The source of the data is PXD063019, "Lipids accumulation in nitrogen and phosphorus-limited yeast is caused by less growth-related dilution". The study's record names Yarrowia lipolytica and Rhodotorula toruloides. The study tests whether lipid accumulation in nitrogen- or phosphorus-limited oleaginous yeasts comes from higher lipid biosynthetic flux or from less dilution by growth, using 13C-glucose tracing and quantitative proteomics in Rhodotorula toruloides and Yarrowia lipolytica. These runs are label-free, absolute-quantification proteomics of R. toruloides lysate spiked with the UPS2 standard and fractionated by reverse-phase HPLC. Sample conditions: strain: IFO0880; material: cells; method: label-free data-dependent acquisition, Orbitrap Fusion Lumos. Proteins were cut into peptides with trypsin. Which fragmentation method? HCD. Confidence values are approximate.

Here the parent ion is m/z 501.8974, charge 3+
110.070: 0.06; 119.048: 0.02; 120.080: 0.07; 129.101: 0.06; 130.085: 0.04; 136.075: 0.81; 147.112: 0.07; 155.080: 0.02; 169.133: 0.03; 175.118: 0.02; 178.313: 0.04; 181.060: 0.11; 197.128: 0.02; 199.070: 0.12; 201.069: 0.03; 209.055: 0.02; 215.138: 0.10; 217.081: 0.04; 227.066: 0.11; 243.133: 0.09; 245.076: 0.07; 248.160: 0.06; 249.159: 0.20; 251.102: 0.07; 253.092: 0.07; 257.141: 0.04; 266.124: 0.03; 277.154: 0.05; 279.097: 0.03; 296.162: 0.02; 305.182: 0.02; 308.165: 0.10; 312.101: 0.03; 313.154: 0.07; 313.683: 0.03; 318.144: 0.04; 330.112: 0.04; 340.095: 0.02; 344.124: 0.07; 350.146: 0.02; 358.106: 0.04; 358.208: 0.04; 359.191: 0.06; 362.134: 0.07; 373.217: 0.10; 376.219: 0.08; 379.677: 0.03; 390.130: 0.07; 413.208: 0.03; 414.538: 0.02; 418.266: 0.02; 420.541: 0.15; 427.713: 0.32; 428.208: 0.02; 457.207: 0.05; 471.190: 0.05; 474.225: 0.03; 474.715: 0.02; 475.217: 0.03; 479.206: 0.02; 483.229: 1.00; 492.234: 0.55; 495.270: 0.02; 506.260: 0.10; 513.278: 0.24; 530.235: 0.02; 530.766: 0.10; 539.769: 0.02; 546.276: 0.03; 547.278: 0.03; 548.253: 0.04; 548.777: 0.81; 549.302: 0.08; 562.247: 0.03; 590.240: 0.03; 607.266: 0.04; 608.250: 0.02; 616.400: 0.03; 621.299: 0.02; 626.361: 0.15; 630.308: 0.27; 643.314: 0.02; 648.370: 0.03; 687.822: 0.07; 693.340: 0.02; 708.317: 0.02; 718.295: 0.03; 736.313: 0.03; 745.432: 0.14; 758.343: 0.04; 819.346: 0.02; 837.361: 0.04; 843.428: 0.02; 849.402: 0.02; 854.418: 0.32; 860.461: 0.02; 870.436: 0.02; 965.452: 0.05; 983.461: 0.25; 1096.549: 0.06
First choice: EDYLEC[Nethylmaleimide]LHQTK
Certainty: firm, 99%
Modifications: N-ethylmaleimide on C6; Monoisotopic mass: 1502.6711 Da; Precursor error: -0.5 ppm; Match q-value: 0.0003; Neutral mass: 1502.670 Da; Order not shown by the fragments: none
Fragment assignments: 147.112 -> y1; 248.160 -> y2; 376.219 -> y3; 513.278 -> y4; 257.141 -> y4²⁺; 626.361 -> y5; 313.683 -> y5²⁺; 854.418 -> y6; 427.713 -> y6²⁺; 983.461 -> y7; 492.234 -> y7²⁺; 1096.549 -> y8; 548.777 -> y8²⁺; 630.308 -> y9²⁺; 420.541 -> y9³⁺; 687.822 -> y10²⁺; 245.076 -> b2; 129.101 -> y1-H2O; 130.085 -> y1-NH3; 358.208 -> y3-H2O; 359.191 -> y3-NH3; 495.270 -> y4-H2O; 965.452 -> y7-H2O; 483.229 -> y7-H2O²⁺; 539.769 -> y8-H2O²⁺; 621.299 -> y9-H2O²⁺; 227.066 -> b2-H2O; 390.130 -> b3-H2O; 217.081 -> a2; 215.138 -> internal-LE-CO; 243.133 -> internal-LE; 249.159 -> internal-YL-CO; 251.102 -> internal-DY-CO; 266.124 -> internal-HQ; 277.154 -> internal-YL; 279.097 -> internal-DY; 330.112 -> internal-EC[Nethylmaleimide]-CO; 340.095 -> internal-EC[Nethylmaleimide]-H2O; 358.106 -> internal-EC[Nethylmaleimide]; 471.190 -> internal-LEC[Nethylmaleimide]; 479.206 -> internal-C[Nethylmaleimide]LH; 607.266 -> internal-C[Nethylmaleimide]LHQ; 608.250 -> internal-EC[Nethylmaleimide]LH; 110.070 -> imm(H); 136.075 -> imm(Y)